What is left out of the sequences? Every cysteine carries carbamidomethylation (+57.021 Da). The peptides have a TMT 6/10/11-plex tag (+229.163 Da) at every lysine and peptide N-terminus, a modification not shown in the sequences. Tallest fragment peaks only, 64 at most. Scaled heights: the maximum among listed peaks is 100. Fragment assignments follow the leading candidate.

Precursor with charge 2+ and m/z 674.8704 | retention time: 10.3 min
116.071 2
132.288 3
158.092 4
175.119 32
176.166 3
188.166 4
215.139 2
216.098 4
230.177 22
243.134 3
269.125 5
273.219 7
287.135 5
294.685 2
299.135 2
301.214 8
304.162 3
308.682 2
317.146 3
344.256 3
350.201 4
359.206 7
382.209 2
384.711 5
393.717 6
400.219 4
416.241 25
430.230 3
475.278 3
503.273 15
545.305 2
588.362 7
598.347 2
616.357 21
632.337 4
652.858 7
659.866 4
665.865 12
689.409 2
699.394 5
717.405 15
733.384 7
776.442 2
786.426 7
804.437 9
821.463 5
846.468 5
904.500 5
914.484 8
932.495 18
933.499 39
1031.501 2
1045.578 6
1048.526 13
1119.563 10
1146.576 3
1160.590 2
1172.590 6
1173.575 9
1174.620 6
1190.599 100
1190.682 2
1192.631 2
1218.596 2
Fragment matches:
  175.119 y1 +R
  304.162 y2 +E
  545.305 y4 +QL
  632.337 y5 +S
  733.384 y6 +T
  846.468 y7 +I
  933.499 y8 +S
  1048.526 y9 +D
  416.241 b2 +AD
  503.273 b3 +S
  616.357 b4 +I
  717.405 b5 +T
  804.437 b6 +S
  932.495 b7 +Q
  1045.578 b8 +L
  1174.620 b9 +E
  158.092 y1-NH3
  287.135 y2-NH3
  400.219 y3-NH3
  1031.501 y9-NH3
  598.347 b4-H2O
  699.394 b5-H2O
  786.426 b6-H2O
  914.484 b7-H2O
  475.278 a3
  689.409 a5
  776.442 a6
  904.500 a7
  665.865 p-H2O++
  215.139 int(IT)
  216.098 int(SQ)
  243.134 int(LE)
  299.135 int(TSQ-H2O)
  317.146 int(TSQ)
  430.230 int(ITSQ)
Rank 1: ADSITSQLER
Certainty: secure
Lower-ranked matches: none close
Mods: only the fixed ones
Monoisotopic mass: 1347.7197 Da
Precursor mass error: +4.9 ppm
Matched intensity: 55%
Bond coverage: 9 of 9
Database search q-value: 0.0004
Protein: Small ribosomal subunit protein uS3 (rpsC, P0A7V5)
Position in protein: 117-126
Organism: Escherichia coli
Cleavage: one end was not made by the enzyme
Stretches of unproven order: none

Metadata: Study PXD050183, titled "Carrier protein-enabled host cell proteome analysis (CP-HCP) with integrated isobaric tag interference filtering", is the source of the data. Organism: Escherichia coli. Experimental condition: strain: DH5-alpha; material: cell lysate digest; medium: LB broth. Cleaved with trypsin. Fragmentation was carried out by HCD, with Orbitrap Fusion as the instrument.